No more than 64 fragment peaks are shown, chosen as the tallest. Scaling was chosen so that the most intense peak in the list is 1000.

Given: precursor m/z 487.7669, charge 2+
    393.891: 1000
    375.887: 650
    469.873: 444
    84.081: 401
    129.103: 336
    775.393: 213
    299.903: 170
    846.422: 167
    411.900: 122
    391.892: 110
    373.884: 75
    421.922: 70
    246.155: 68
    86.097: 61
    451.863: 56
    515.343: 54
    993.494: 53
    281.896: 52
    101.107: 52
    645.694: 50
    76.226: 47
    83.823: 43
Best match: KAATLDEAR
P(correct): 90%
Modifications: none; Theoretical neutral mass: 973.5193 Da; Matched intensity: 22%; Bonds covered: 3 of 8; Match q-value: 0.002; Protein's organism: Bacillus atrophaeus; Neutral mass: 973.519 Da
Peak labels: 84.08 imm K-NH3 | 86.10 imm L/I | 101.11 a1 | 246.16 y2 | 775.39 y7 | 846.42 y8

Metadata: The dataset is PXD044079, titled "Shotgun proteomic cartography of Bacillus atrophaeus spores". The sample analysed here came from Bacillus atrophaeus ATCC 9372. Sample details: strain: ATCC 9372; material: spores; extract: SDS-PAGE single band, trypsin digest. Digestion protease: trypsin. For these measurements the instrument was Q Exactive HF.